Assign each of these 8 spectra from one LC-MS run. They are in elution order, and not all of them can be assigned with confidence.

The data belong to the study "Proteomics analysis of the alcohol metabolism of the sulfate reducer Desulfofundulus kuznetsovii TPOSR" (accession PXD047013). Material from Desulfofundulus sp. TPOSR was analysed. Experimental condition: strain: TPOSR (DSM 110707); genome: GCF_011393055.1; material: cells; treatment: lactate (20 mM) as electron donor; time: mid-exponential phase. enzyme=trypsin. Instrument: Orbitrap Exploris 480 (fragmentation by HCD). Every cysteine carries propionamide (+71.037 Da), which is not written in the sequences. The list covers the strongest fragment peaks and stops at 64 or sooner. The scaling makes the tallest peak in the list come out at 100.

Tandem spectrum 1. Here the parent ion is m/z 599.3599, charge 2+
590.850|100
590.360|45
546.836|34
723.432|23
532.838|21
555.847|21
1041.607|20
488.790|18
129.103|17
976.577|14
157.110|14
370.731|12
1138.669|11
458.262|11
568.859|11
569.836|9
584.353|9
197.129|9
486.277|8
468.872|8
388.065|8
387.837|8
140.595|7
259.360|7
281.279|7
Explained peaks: -
Rank 1: no reliable match

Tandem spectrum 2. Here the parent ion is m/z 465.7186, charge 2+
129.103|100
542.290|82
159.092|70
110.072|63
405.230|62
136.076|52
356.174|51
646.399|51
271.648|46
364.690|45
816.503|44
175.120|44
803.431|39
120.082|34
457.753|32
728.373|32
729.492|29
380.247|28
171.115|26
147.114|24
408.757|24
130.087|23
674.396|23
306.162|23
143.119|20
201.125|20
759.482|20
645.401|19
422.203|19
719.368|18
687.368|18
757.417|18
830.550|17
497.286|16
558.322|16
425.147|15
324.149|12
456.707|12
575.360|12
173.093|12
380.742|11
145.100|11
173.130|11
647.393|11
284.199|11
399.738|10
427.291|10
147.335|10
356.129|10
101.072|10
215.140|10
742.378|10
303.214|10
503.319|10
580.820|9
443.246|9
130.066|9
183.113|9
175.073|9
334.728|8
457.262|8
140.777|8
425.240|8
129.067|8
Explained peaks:
175.120	y1 +R
306.162	y2 +M
405.230	y3 +V
542.290	y4 +H
271.648	y4(2+)
728.373	y5 +W
364.690	y5(2+)
422.203	y6(2+) +D
356.174	y5-NH3(2+)
175.073	a2
456.707	parent-H2O(2+)
110.072	imm(H)
159.092	imm(W)
Rank 1: SDWHVMR (95%)
Modified residues: none

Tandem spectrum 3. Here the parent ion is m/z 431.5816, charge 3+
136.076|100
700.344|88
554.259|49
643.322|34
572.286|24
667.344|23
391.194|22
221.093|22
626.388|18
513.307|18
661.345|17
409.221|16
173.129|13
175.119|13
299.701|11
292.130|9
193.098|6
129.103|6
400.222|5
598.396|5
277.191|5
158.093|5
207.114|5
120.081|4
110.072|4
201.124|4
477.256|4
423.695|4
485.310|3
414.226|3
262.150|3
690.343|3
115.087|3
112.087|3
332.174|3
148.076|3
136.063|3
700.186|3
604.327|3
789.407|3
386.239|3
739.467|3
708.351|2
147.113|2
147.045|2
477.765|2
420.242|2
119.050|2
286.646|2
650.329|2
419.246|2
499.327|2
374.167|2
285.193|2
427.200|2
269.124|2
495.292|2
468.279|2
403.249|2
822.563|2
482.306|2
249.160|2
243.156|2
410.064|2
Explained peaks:
175.119	y1 +R
391.194	y3 +SE
554.259	y4 +Y
667.344	y5 +I
285.193	b3 +VGK
400.222	b4 +D
513.307	b5 +I
626.388	b6 +I
739.467	b7 +I
495.292	b9(2+) +YS
158.093	y1-NH3
374.167	y3-NH3
269.124	y4-NH3(2+)
129.103	a2
485.310	a5
598.396	a6
112.087	imm(R-NH3)
136.076	imm(Y)
Rank 1: VGKDIIIYSER (98%)
Modified residues: none
Likely co-fragmented peptide: YGAYFSR/2 at m/z 432.21, with b2 221.093, y2 262.150, b3 292.130, y3 409.221, y4 572.286, y5 643.322, y6 700.344

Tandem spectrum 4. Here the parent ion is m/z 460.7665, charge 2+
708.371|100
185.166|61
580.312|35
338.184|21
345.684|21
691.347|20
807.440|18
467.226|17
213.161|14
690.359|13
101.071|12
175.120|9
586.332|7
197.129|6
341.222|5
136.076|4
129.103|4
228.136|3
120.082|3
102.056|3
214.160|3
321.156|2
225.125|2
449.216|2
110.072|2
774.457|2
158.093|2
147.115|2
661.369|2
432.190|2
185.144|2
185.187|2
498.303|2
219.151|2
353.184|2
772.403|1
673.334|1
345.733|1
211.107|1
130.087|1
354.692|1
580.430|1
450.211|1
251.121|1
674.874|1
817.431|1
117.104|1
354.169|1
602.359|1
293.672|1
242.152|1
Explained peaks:
175.120	y1 +R
338.184	y2 +Y
467.226	y3 +E
580.312	y4 +L
708.371	y5 +Q
354.692	y5(2+)
807.440	y6 +V
213.161	b2 +LV
341.222	b3 +Q
158.093	y1-NH3
321.156	y2-NH3
449.216	y3-H2O
690.359	y5-H2O
691.347	y5-NH3
345.684	y5-H2O(2+)
185.166	a2
228.136	int VQ
242.152	int QL
101.071	imm(Q)
102.056	imm(E)
136.076	imm(Y)
Rank 1: LVQLEYR (95%)
Modified residues: none

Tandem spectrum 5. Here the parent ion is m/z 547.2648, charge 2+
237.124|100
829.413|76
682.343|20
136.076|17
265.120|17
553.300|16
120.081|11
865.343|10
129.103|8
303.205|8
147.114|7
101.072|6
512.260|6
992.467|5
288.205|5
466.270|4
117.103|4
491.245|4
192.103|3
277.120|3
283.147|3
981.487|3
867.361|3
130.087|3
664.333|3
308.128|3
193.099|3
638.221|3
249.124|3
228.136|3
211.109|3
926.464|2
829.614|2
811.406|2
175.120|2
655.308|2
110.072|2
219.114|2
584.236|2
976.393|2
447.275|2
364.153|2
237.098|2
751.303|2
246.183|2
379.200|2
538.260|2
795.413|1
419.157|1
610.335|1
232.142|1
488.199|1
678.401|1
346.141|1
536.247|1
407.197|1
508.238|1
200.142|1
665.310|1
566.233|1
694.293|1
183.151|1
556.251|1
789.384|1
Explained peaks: -
Rank 1: none found

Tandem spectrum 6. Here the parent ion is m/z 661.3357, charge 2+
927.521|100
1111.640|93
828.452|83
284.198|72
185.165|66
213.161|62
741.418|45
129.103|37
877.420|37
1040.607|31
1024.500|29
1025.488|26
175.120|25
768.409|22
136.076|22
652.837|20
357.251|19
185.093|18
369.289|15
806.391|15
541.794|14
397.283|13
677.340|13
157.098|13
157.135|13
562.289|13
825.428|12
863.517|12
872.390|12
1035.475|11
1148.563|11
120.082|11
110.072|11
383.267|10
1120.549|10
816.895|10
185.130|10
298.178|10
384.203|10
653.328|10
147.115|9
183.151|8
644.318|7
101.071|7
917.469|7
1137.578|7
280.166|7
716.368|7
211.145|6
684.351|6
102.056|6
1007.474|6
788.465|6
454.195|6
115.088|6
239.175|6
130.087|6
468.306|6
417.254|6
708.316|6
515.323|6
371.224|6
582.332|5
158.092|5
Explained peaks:
175.120	y1 +R
677.340	y5
806.391	y6 +E
877.420	y7 +A
1024.500	y8 +F
1137.578	y9 +L
185.093	b2 +SP
298.178	b3 +L
158.092	y1-NH3
1007.474	y8-NH3
1120.549	y9-NH3
280.166	b3-H2O
157.098	a2
101.071	imm(Q)
102.056	imm(E)
120.082	imm(F)
Rank 1: SPLFAESQICR (95%)
Modified residues: only the fixed ones

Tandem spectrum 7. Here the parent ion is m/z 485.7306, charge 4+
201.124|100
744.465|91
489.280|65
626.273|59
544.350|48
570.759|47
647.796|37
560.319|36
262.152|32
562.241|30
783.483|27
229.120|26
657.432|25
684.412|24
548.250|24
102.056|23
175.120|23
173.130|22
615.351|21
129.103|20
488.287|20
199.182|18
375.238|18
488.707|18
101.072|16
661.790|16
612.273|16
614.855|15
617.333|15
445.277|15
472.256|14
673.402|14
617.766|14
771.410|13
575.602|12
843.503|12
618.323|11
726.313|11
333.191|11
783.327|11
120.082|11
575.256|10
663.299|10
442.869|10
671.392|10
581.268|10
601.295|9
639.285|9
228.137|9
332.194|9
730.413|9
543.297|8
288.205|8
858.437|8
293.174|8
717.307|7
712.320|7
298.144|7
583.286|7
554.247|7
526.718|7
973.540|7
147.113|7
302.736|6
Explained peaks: -
Rank 1: none found

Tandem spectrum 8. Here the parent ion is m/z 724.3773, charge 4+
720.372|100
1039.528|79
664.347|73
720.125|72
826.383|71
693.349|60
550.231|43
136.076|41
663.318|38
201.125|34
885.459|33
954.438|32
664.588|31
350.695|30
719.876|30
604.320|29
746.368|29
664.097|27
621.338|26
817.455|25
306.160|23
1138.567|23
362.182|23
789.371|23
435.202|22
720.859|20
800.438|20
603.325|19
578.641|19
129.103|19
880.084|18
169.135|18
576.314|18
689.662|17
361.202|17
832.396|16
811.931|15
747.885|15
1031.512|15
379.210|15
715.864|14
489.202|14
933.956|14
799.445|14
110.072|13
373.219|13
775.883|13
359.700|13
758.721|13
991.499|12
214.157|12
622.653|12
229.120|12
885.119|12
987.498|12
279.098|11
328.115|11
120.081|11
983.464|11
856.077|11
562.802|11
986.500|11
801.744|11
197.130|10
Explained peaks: -
Rank 1: no confident match